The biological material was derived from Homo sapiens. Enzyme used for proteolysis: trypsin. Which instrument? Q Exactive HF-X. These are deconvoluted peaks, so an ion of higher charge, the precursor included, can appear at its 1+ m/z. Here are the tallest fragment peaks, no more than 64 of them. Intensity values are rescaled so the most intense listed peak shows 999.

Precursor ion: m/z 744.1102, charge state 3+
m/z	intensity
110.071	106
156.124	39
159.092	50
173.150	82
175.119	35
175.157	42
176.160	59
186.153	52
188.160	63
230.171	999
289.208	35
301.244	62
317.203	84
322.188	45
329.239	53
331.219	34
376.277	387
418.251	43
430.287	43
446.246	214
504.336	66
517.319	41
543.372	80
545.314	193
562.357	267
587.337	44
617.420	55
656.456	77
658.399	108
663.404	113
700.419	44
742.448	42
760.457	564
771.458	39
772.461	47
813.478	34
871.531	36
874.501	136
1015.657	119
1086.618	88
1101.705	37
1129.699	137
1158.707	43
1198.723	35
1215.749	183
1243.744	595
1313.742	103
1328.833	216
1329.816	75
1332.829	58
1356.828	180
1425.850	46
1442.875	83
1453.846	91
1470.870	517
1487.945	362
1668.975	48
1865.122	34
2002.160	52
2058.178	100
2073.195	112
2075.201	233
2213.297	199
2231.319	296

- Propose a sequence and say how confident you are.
  * (+229.16)-SEVIK(+229.16)NNLNPTWK(+229.16) - 0.99

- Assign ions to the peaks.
  159.092 (imm W) | 230.171 (tag ion) | 289.208 (a1) | 317.203 (b1) | 376.277 (y1) | 418.251 (a2) | 446.246 (b2) | 517.319 (a3) | 545.314 (b3) | 562.357 (y2) | 658.399 (b4) | 663.404 (y3) | 742.448 (y4-H2O) | 760.457 (y4) | 874.501 (y5) | 1015.657 (b5) | 1101.705 (a6) | 1129.699 (b6) | 1215.749 (a7) | 1243.744 (b7) | 1328.833 (a8) | 1356.828 (b8) | 1442.875 (a9) | 1453.846 (b9-NH3) | 1470.870 (b9) | 1668.975 (b11)

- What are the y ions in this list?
  y1, y2, y3, y4 and y5.

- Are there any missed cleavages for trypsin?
  Missed sites: 1, after K5.

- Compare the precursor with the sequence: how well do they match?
  The calculated value is m/z 744.1103, and the resulting error is -0.1 ppm.

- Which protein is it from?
  Copine-1 (CPNE1, Q99829), residues 178 to 190.